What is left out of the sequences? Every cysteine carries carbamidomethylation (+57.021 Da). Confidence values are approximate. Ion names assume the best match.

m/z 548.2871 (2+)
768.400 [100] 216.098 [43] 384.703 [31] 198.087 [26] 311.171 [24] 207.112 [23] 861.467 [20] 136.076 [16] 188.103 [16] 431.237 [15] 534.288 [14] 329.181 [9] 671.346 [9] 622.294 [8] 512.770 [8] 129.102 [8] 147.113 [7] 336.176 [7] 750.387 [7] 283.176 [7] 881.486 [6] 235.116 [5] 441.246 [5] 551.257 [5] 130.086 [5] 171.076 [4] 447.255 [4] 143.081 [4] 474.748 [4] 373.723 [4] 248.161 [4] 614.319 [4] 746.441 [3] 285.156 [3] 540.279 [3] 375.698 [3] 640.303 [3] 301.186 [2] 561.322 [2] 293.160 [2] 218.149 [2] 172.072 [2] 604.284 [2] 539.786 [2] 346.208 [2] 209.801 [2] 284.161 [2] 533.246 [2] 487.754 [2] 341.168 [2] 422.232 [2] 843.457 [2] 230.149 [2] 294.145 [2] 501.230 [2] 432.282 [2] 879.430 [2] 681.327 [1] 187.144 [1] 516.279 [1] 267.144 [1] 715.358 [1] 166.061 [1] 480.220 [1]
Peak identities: [(129.102, "y1-H2O"), (130.086, "y1-NH3"), (136.076, "immonium Y"), (147.113, "y1"), (207.112, "a2"), (230.149, "y2-H2O"), (248.161, "y2"), (311.171, "int KEA-H2O"), (329.181, "int KEA"), (373.723, "y7^2"), (422.232, "y8-H2O^2"), (431.237, "y8^2"), (432.282, "y4"), (512.770, "y9^2"), (561.322, "y5"), (746.441, "y7"), (843.457, "y8-H2O"), (861.467, "y8")]
Candidate peptides:
1. AYN(+0.98)GKEAITK [very likely]
Mods: deamidation on N3
Formula: C48H78N12O17
Monoisotopic mass: 1094.5608 Da
Matched intensity: 30%
Cleavages seen: 7 of 9
Order not fixed by the main ion series: G4-K5, A7-I8

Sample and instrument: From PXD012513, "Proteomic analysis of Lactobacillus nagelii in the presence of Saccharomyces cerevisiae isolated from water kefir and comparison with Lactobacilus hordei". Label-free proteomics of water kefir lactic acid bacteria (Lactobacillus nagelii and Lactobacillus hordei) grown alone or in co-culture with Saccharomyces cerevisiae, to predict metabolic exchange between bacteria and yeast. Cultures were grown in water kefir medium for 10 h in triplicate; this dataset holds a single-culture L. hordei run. The sample: organism: Liquorilactobacillus hordei; strain: TMW 1.1822; material: whole culture cells; treatment: none (single culture); time: 10 hour; medium: water kefir medium. Digested with trypsin. Tandem mass spectra were obtained on Q Exactive HF by means of HCD fragmentation.